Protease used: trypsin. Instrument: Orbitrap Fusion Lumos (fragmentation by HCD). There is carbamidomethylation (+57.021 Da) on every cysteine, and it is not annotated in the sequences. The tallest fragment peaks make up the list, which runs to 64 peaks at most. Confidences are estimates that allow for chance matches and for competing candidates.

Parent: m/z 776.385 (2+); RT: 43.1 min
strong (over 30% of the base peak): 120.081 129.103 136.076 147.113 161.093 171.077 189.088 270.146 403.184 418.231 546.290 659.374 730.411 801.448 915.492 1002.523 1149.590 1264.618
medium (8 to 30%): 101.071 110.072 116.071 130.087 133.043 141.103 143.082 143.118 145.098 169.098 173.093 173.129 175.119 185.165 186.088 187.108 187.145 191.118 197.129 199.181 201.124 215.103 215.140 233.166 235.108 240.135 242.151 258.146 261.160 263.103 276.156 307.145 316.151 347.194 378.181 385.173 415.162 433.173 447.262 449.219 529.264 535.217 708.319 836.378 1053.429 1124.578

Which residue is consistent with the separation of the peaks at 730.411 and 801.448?
The step is 71.037; alanine (A) has residue mass 71.037 and matches it.

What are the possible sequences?
STVDFSNAALQAAEK (99%)

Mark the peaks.
m/z 147.113: y_1
m/z 276.156: y_2
m/z 347.194: y_3
m/z 418.231: y_4
m/z 546.290: y_5
m/z 659.374: y_6
m/z 730.411: y_7
m/z 801.448: y_8
m/z 915.492: y_9
m/z 1002.523: y_10
m/z 1149.590: y_11
m/z 1264.618: y_12
m/z 189.088: b_2
m/z 403.184: b_4
m/z 129.103: y_1-H2O
m/z 130.087: y_1-NH3
m/z 258.146: y_2-H2O
m/z 529.264: y_5-NH3
m/z 171.077: b_2-H2O
m/z 270.146: b_3-H2O
m/z 385.173: b_4-H2O
m/z 161.093: a_2
m/z 143.082: internal-AA
m/z 173.129: internal-TV-CO
m/z 186.088: internal-NA
m/z 187.108: internal-VD-CO
m/z 201.124: internal-TV
m/z 215.103: internal-VD
m/z 235.108: internal-FS
m/z 242.151: internal-LQ
m/z 263.103: internal-DF
m/z 316.151: internal-TVD
m/z 101.071: immonium Q
m/z 120.081: immonium F